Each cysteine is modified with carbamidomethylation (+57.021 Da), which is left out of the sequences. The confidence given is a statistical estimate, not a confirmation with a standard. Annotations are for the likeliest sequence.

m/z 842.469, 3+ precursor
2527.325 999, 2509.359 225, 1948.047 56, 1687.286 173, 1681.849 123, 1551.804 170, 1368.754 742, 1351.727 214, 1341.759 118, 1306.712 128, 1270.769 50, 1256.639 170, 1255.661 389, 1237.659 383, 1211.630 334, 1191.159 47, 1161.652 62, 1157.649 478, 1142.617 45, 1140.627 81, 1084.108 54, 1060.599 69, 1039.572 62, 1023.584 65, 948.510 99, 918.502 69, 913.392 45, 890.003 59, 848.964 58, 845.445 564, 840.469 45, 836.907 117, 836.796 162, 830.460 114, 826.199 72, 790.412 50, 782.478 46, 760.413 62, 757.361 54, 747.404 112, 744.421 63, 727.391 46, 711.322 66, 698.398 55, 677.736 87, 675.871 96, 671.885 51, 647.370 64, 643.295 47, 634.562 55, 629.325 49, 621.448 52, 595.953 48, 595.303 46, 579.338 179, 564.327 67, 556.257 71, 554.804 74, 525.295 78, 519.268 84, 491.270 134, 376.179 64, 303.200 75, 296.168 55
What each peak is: 303.200 [y(3) +GVK], 747.404 [y(7)], 1060.599 [y(10) +LTV], 1157.649 [y(11) +P], 579.338 [y(11)++], 848.964 [y(16)++], 1023.584 [y(19)++ +VIH], 1142.617 [y(21)++ +TH], 1255.661 [b(12)], 1368.754 [b(13) +L], 840.469 [b(16)++ +PLT], 890.003 [b(17)++ +V], 1140.627 [b(22)++], 629.325 [y(6)-NH3], 1237.659 [b(12)-H2O], 675.871 [b(13)-H2O++], 1039.572 [b(20)-NH3++], 836.796 [precursor-NH3+++]
Matches:
1) ALGTHVIHSTHTLPLTVTSQQGVK: 90%
Modifications: none | Molecular formula: C111H185N33O34 | Share of listed intensity explained: 36% | Bonds covered: 10 of 23 | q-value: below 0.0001 | Protein's organism: Homo sapiens | Neutral mass: 2524.385 Da | Order not shown by the fragments: A1-G3, T4-H5, V6-H8, S9-T12, L15-T16, T18-Q21, V23-K24

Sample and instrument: Taxon: Homo sapiens. For digestion, trypsin was used. The mass spectrometer was maXis.